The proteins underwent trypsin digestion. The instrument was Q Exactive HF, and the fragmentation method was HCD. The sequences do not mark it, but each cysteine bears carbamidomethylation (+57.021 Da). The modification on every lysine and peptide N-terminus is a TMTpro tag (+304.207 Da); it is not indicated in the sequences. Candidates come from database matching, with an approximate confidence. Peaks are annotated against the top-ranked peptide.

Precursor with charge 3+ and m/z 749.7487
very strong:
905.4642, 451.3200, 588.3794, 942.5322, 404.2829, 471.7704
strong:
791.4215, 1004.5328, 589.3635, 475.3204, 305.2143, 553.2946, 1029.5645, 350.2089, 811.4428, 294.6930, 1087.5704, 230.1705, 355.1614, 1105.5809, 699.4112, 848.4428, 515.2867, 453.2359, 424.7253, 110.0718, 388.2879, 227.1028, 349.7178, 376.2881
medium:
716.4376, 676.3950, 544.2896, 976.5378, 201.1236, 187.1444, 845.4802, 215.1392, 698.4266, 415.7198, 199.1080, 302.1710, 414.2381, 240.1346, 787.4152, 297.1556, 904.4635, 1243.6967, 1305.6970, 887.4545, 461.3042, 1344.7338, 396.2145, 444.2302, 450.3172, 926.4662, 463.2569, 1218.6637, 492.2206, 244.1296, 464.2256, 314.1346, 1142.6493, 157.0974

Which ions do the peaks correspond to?
451.3200: y1 +K
588.3794: y2 +H
294.6930: y2^2
716.4376: y3 +Q
845.4802: y4 +E
942.5322: y5 +P
471.7704: y5^2
1029.5645: y6 +S
515.2867: y6^2
1142.6493: y7 +L
1243.6967: y8 +T
404.2829: b1 +V
475.3204: b2 +A
589.3635: b3 +N
676.3950: b4 +S
791.4215: b5 +D
848.4428: b6 +G
905.4642: b7 +G
1004.5328: b8 +V
1105.5809: b9 +T
1218.6637: b10 +L
1305.6970: b11 +S
698.4266: y3-18
699.4112: y3-17
350.2089: y3-17^2
414.2381: y4-18^2
463.2569: y5-17^2
887.4545: b7-18
1087.5704: b9-18
376.2881: a1
976.5378: a8
157.0974: int GV
187.1444: int TL-28
199.1080: int PE-28
201.1236: int VT
215.1392: int TL
227.1028: int PE
302.1710: int TLS
314.1346: int SPE
355.1614: int PEQ
492.2206: int PEQH
110.0718: H immonium
305.2143: tag ion

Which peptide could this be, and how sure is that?
VANSDGGVTLSPEQHK
Match confidence: 0.99

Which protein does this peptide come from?
Probable plastid-lipid-associated protein 8, chloroplastic (PAP8, Q941D3), residues 76 to 91; it is shared, with other genes numbering 2.

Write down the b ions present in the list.
b1, b2, b3, b4, b5, b6, b7, b8, b9, b10 and b11.

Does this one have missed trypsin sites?
Zero missed sites.